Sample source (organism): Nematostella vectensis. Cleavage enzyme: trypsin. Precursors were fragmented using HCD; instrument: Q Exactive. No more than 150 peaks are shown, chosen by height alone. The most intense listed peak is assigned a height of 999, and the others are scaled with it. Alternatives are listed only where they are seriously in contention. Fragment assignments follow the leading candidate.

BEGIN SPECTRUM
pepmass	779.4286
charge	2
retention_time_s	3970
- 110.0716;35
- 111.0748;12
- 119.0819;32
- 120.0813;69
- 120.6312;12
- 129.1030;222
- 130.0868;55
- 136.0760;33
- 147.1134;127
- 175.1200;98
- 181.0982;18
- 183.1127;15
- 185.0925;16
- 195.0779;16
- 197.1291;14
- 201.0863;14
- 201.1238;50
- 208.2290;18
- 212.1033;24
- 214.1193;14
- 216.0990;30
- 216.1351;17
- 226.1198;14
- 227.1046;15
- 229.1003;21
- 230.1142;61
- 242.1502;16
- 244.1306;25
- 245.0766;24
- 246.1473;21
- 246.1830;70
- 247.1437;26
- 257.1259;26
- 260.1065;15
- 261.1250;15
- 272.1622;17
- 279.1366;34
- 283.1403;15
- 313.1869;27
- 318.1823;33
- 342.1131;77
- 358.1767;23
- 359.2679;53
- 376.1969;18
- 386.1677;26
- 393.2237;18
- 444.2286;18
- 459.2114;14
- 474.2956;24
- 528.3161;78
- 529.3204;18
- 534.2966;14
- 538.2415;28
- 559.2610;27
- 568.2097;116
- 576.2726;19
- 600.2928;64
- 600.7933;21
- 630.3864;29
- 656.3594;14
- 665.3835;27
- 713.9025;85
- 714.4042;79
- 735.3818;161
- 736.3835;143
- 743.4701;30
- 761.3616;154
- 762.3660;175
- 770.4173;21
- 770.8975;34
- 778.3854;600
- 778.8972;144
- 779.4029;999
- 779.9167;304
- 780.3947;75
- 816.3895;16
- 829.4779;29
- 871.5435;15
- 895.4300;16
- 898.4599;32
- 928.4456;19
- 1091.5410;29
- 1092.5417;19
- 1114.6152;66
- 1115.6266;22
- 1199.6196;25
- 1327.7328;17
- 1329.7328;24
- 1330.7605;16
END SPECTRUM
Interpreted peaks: 129.1030 = y1-H2O | 147.1134 = y1 | 713.9025 = y13^2 | 714.4042 = y13^2+i | 246.1830 = y2 | 1114.6152 = y10 | 600.2928 = b11^2 | 130.0868 = y1-NH3 | 359.2679 = y3 | 743.4701 = y7 | 630.3864 = y6 | 665.3835 = y12^2 | 313.1869 = int. PSK | 559.2610 = b5 | 474.2956 = y4 | 1329.7328 = y12 | 1115.6266 = y10+i | 229.1003 = b2 | 600.7933 = b11^2+i | 770.4173 = precursor-H2O^2 | 444.2286 = b4
Candidate: MPSKDQQLGVDLVK
Assignment confidence: secure
Mods: none | Calculated monoisotopic mass: 1556.8232 Da | Mass error: +12.5 ppm | Cleavages seen: 10 of 13 | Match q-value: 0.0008 | From protein: Heat shock protein 60 (NEMVEDRAFT_v1g178049, A7RHS7) | Position in protein: 466-479